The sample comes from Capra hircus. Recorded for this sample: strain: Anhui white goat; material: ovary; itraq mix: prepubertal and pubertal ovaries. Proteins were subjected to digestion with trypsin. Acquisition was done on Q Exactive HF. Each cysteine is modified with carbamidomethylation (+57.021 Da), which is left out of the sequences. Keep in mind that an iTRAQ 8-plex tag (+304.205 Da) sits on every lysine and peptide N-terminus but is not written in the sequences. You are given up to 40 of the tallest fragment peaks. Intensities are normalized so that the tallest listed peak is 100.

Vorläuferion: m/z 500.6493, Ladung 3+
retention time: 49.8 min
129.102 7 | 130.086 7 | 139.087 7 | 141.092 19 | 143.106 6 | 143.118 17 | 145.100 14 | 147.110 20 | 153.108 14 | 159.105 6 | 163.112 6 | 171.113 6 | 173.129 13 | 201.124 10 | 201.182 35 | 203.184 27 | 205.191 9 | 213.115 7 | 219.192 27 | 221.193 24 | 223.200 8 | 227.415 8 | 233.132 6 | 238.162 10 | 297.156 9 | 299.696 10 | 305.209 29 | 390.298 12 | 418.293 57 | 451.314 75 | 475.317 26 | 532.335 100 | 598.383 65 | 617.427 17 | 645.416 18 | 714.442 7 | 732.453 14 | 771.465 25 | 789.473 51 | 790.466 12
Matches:
* IGGISGIFK (0.99)
Elemental formula: C56[13C]14H118N16[15N]2O17 | Theoretical neutral mass: 1498.9333 Da | Precursor mass error: -4.8 ppm | Share of listed intensity explained: 66% | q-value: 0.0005 | Order taken from the database: none
Annotation: 143.118 GI-CO internal, 171.113 GI internal, 173.129 IS-CO internal, 201.124 IS internal, 299.696 y2 2+, 305.209 intact tag, 390.298 a1, 418.293 b1, 451.314 y1, 475.317 b2, 532.335 b3, 598.383 y2, 617.427 a4, 645.416 b4, 714.442 b5-H2O, 732.453 b5, 771.465 b6-H2O, 789.473 b6